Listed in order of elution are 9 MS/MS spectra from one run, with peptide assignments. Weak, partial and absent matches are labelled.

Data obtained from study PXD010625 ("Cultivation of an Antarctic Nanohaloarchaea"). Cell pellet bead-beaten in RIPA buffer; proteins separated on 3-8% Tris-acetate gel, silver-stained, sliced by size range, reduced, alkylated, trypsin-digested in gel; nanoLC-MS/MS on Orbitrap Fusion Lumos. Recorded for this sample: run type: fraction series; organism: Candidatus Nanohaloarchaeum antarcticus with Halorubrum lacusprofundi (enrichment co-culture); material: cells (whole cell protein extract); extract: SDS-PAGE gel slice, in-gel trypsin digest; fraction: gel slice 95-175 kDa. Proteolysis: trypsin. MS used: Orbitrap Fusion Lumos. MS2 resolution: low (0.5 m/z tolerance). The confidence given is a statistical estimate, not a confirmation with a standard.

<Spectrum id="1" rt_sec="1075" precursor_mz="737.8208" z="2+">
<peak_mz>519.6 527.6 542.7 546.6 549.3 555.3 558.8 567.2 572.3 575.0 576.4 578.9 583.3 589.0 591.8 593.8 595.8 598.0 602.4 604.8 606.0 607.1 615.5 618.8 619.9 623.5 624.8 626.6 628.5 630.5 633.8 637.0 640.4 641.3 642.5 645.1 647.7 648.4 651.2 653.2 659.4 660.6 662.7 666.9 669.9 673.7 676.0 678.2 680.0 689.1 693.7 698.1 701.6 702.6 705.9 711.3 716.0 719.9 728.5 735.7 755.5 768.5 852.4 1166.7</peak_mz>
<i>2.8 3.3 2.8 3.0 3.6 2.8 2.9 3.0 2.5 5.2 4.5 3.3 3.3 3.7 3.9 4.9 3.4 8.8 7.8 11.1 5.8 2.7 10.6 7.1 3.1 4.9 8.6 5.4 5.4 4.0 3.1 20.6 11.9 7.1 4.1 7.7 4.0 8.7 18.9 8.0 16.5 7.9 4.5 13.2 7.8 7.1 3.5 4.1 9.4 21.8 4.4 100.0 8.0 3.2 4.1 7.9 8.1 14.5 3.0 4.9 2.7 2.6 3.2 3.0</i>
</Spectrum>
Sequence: no reliable match

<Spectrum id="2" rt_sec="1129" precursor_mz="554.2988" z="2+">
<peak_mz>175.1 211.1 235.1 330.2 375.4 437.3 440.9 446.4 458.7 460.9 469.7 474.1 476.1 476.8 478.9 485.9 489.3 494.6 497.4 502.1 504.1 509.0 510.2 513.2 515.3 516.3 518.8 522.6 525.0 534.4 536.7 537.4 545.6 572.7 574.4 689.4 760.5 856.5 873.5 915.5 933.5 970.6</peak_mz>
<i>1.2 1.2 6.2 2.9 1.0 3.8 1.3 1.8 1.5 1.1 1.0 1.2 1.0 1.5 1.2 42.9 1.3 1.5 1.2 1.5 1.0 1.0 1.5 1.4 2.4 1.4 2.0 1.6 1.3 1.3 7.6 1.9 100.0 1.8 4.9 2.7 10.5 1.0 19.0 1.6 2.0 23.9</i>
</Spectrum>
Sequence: HPLADKAAER
ID confidence: 0.99
Molecular formula: C47H78N16O15 | Theoretical neutral mass: 1106.5833 Da | Precursor mass error: -0.2 ppm | Cleavages seen: 5 of 9 | Residues the ladder does not order: K6-R10
What each peak is: 574.4 (y5) | 689.4 (y6) | 760.5 (y7) | 873.5 (y8) | 437.3 (y8 2+) | 970.6 (y9) | 485.9 (y9 2+) | 235.1 (b2) | 330.2 (b3-H2O) | 545.6 (prec-H2O 2+)

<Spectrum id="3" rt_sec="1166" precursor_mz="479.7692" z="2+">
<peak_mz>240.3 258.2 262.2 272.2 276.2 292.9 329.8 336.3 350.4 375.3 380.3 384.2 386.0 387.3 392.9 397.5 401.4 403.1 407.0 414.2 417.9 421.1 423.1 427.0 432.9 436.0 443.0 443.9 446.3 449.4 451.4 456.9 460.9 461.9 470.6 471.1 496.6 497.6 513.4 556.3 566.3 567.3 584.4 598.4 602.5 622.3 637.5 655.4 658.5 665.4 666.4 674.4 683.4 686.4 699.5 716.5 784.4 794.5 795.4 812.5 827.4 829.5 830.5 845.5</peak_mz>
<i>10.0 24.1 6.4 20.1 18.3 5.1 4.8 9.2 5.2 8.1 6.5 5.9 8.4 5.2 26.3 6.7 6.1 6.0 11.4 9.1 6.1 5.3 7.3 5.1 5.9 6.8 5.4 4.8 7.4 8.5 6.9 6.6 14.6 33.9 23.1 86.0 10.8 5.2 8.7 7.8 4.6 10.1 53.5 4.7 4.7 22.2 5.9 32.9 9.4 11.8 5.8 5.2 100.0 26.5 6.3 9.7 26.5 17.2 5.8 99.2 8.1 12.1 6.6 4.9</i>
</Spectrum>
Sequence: QREVAVEK
ID confidence: 0.95
Molecular formula: C40H71N13O14 | Theoretical neutral mass: 957.5243 Da | Precursor mass error: -0.5 ppm | Cleavages seen: 6 of 7 | Residues the ladder does not order: Q1-R2
What each peak is: 276.2 (y2) | 375.3 (y3) | 446.3 (y4) | 674.4 (y6) | 414.2 (b3) | 513.4 (b4) | 584.4 (b5) | 683.4 (b6) | 812.5 (b7) | 258.2 (y2-H2O) | 566.3 (b5-H2O) | 567.3 (b5-NH3) | 665.4 (b6-H2O) | 794.5 (b7-H2O) | 407.0 (b7 2+ or y7-H2O 2+) | 471.1 (prec-H2O 2+)

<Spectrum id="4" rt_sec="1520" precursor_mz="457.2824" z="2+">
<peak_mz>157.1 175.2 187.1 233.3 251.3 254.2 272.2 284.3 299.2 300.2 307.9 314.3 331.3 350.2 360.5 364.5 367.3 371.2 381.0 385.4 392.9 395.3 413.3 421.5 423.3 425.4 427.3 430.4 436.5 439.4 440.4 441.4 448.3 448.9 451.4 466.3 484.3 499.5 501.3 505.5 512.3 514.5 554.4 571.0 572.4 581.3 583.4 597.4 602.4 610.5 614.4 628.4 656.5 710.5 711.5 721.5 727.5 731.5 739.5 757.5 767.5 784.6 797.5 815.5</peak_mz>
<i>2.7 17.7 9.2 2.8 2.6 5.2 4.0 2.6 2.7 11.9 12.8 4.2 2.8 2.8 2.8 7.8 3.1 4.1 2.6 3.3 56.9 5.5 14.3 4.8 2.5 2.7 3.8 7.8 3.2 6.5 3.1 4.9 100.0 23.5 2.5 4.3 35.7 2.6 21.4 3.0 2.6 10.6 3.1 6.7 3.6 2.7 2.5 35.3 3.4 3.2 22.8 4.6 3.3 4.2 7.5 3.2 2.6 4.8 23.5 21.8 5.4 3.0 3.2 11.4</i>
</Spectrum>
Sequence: EGILAVRR
ID confidence: 0.98
Molecular formula: C39H72N14O11 | Theoretical neutral mass: 912.5505 Da | Precursor mass error: -0.3 ppm | Cleavages seen: 7 of 7 | Residues the ladder does not order: none
What each peak is: 175.2 (y1) | 331.3 (y2) | 430.4 (y3) | 501.3 (y4) | 614.4 (y5) | 307.9 (y5 2+) | 727.5 (y6) | 784.6 (y7) | 392.9 (y7 2+) | 187.1 (b2) | 300.2 (b3) | 413.3 (b4) | 484.3 (b5) | 583.4 (b6) | 739.5 (b7) | 157.1 (y1-H2O) | 597.4 (y5-NH3) | 710.5 (y6-NH3) | 395.3 (b4-H2O) | 466.3 (b5-H2O) | 721.5 (b7-H2O) | 272.2 (a3) | 711.5 (a7) | 448.3 (prec-H2O 2+)

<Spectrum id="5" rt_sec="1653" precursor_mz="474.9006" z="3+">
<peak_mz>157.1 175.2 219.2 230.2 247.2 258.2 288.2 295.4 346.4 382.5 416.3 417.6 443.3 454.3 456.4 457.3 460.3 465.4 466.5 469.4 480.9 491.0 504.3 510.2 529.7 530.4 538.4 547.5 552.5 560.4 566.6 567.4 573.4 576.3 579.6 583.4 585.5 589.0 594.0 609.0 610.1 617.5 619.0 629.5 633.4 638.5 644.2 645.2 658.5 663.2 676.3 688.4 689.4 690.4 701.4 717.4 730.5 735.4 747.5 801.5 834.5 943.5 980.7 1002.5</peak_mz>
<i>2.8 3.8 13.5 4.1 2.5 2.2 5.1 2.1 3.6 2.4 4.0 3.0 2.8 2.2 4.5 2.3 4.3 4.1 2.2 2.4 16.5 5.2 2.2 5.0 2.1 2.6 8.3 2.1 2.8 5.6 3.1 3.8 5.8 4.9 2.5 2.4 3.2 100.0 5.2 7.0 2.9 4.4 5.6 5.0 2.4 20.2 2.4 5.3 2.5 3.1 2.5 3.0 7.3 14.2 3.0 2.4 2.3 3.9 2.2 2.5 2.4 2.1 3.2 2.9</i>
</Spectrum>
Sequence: FVTDELEERER
ID confidence: 0.95
Molecular formula: C60H95N17O23 | Theoretical neutral mass: 1421.6787 Da | Precursor mass error: +0.9 ppm | Cleavages seen: 8 of 10 | Residues the ladder does not order: L6-E7, R9-E10
What each peak is: 175.2 (y1) | 460.3 (y3) | 416.3 (y6 2+) | 480.9 (y7 2+) | 538.4 (y8 2+) | 589.0 (y9 2+) | 638.5 (y10 2+) | 247.2 (b2) | 834.5 (b7) | 219.2 (a2)

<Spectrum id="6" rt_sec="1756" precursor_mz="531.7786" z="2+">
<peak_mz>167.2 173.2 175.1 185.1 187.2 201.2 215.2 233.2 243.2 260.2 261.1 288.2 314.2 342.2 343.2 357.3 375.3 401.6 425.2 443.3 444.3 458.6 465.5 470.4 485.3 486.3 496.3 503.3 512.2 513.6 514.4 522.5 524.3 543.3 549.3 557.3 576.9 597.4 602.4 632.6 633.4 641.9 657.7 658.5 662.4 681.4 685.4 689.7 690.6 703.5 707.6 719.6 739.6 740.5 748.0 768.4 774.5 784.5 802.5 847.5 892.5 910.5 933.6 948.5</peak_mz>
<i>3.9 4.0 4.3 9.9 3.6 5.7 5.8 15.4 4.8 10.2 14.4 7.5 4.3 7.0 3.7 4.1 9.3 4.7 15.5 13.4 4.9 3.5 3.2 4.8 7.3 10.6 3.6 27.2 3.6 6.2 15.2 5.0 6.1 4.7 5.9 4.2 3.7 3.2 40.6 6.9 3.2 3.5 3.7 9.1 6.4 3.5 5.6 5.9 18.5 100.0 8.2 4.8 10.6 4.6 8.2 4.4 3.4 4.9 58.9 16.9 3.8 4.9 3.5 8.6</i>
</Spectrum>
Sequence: EMVTVQDLK
ID confidence: 0.99
Molecular formula: C45H79N11O16S | Theoretical neutral mass: 1061.5427 Da | Precursor mass error: -0.0 ppm | Cleavages seen: 7 of 8 | Residues the ladder does not order: L8-K9
What each peak is: 260.2 (y2) | 375.3 (y3) | 503.3 (y4) | 602.4 (y5) | 703.5 (y6) | 802.5 (y7) | 933.6 (y8) | 261.1 (b2) | 357.3 (y3-H2O) | 485.3 (y4-H2O) | 486.3 (y4-NH3) | 685.4 (y6-H2O) | 784.5 (y7-H2O) | 342.2 (b3-H2O) | 443.3 (b4-H2O) | 233.2 (a2) | 444.3 (b4-H2O isotope)

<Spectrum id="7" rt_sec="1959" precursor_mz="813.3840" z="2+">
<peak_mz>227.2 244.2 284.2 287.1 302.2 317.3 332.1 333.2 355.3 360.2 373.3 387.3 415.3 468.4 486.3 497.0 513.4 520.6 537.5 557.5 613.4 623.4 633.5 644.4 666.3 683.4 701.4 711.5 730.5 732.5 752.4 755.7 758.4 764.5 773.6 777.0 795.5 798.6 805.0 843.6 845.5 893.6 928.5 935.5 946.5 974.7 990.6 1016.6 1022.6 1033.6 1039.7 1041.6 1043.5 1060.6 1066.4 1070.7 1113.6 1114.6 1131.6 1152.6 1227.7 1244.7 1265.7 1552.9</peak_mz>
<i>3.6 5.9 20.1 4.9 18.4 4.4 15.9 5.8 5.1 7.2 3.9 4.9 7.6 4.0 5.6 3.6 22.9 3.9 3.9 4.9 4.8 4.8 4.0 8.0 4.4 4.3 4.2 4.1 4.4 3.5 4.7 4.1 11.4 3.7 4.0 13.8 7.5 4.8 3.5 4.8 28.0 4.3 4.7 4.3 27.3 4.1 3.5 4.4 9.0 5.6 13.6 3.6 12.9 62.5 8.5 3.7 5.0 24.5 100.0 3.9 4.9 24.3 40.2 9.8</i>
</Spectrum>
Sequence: no confident match

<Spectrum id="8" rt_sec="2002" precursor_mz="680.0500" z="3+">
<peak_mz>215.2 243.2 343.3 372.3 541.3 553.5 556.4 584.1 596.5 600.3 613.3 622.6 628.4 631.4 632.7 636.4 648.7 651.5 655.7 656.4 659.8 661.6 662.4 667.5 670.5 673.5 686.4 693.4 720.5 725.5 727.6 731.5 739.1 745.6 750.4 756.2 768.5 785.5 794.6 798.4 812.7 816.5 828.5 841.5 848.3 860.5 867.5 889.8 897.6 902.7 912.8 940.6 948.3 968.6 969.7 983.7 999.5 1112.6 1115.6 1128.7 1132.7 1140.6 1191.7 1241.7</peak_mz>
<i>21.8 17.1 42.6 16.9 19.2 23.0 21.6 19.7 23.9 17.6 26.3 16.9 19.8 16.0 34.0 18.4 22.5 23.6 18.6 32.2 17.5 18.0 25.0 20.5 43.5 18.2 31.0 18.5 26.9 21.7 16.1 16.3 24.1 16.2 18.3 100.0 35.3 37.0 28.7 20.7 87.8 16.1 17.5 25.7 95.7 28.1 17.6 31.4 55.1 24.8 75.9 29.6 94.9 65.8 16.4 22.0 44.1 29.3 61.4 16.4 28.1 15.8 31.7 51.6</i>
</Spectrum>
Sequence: unidentified

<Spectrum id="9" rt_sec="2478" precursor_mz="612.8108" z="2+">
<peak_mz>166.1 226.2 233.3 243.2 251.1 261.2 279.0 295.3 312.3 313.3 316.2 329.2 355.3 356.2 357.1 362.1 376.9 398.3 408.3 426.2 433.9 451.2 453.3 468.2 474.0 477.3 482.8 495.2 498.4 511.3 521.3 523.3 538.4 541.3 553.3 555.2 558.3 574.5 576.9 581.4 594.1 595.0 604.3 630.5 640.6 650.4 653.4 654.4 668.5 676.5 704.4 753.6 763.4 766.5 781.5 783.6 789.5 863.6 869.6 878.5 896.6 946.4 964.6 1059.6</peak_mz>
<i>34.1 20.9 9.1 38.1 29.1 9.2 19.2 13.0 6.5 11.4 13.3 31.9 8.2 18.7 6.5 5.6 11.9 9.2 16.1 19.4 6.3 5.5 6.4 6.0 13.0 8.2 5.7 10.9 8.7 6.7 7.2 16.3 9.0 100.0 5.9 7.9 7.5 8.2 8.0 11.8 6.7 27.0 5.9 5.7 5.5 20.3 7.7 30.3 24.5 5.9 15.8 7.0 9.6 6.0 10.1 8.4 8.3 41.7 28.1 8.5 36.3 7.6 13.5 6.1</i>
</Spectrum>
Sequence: LELPQSIDYF
ID confidence: 0.98
Molecular formula: C58H85N11O18 | Theoretical neutral mass: 1223.6074 Da | Precursor mass error: -0.3 ppm | Cleavages seen: 8 of 9 | Residues the ladder does not order: L1-E2
What each peak is: 166.1 (y1) | 329.2 (y2) | 869.6 (y7) | 243.2 (b2) | 356.2 (b3) | 453.3 (b4) | 581.4 (b5) | 668.5 (b6) | 781.5 (b7) | 896.6 (b8) | 1059.6 (b9) | 426.2 (y3-H2O) | 650.4 (b6-H2O) | 763.4 (b7-H2O) | 878.5 (b8-H2O) | 357.1 (b3 isotope)